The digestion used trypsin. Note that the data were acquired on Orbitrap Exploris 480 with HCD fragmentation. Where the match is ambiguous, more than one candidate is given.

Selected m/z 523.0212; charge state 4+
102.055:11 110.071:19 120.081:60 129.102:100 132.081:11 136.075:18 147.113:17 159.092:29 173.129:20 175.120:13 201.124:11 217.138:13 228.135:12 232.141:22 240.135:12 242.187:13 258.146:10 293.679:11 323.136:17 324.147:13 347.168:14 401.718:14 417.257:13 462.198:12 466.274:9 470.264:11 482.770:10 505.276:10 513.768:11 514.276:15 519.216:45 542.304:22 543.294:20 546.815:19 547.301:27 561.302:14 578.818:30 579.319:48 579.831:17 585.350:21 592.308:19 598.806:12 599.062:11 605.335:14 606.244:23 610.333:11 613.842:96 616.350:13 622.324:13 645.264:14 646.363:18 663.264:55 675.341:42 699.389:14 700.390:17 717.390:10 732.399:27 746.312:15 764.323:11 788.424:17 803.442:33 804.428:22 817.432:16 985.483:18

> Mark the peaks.
175.120 (y1 +R), 232.141 (y2 +G), 347.168 (y3 +N(+0.98)), 462.198 (y4 +D), 519.216 (y5 +G), 606.244 (y6 +S), 663.264 (y7 +G), 764.323 (y8 +T), 242.187 (b2 +KI), 613.842 (b12^2), 543.294 (b17^3), 645.264 (y7-H2O), 323.136 (y7-H2O^2), 746.312 (y8-H2O), 605.335 (b12-NH3^2), 240.135 (int(VTG-H2O)), 258.146 (int(VTG))

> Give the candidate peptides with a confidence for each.
KIAADKGINLSDVTGSGDN(+0.98)GR - 0.98

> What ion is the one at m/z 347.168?
For m/z 347.168, the assignment is y3: the last 3 residues (NGR), charge 1+.

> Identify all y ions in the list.
y1, y2, y3, y4, y5, y6, y7 and y8.

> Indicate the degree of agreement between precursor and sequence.
Error in ppm: +5.2 (calculated m/z 523.0185).

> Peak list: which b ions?
b2, b12 and b17.